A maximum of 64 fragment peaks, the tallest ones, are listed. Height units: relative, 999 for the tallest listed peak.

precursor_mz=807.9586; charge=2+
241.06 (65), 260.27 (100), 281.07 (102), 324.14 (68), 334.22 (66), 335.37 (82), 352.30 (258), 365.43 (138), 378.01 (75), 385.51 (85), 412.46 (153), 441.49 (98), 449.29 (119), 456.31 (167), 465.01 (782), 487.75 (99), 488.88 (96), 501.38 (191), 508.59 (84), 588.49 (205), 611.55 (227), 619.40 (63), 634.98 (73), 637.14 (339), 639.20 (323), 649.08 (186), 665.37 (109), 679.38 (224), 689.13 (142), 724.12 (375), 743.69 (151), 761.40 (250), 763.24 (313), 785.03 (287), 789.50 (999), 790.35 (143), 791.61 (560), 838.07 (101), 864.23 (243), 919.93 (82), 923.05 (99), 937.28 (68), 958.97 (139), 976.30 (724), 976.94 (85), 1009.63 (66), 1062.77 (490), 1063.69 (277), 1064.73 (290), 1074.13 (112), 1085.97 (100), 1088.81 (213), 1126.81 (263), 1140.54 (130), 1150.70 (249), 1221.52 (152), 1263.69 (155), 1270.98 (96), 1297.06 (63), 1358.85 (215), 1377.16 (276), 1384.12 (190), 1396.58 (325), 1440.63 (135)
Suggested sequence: (+26)-VLLLSSPGLEELYR
Posterior probability: 40%
Not ruled out: anything else (60%)
Neutral mass: 1613.903 Da
Peak identities: 976.30 = y(8); 1150.70 = y(10) +SS; 1263.69 = y(11) +L; 689.13 = y(12)^2+ +L; 352.30 = b(3) +(+26)-VLL; 639.20 = b(6) +LSS; 1358.85 = y(12)-H2O; 334.22 = b(3)-H2O; 324.14 = a(3); 611.55 = a(6)

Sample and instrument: Sample organism: Homo sapiens. Recorded for this sample: strain: MCF-7; material: cells; extract: immunoprecipitate, in-gel trypsin digest. Protein cleavage by trypsin. MS2 resolution: low (0.5 m/z tolerance).